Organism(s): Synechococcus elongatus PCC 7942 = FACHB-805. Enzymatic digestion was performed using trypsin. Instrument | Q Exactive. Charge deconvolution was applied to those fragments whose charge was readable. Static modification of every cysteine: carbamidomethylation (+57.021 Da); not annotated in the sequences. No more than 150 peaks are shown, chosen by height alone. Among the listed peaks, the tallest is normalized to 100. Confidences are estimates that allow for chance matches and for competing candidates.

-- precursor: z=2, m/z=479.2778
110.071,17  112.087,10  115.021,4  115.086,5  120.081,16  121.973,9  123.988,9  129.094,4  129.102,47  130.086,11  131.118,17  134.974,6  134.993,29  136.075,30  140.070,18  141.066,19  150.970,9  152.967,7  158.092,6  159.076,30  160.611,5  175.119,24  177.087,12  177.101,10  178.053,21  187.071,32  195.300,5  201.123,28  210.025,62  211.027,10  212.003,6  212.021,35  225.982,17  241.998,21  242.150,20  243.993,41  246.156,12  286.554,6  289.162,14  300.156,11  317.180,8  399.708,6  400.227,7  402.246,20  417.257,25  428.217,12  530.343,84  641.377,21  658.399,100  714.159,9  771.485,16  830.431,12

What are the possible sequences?
ADIQINRK [probable]

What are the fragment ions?
112.087 -> imm. R-NH3; 129.102 -> y1-H2O; 130.086 -> y1-NH3; 159.076 -> a2; 187.071 -> b2; 300.156 -> b3; 400.227 -> y3-NH3; 417.257 -> y3; 428.217 -> b4; 530.343 -> y4; 641.377 -> y5-NH3; 658.399 -> y5; 771.485 -> y6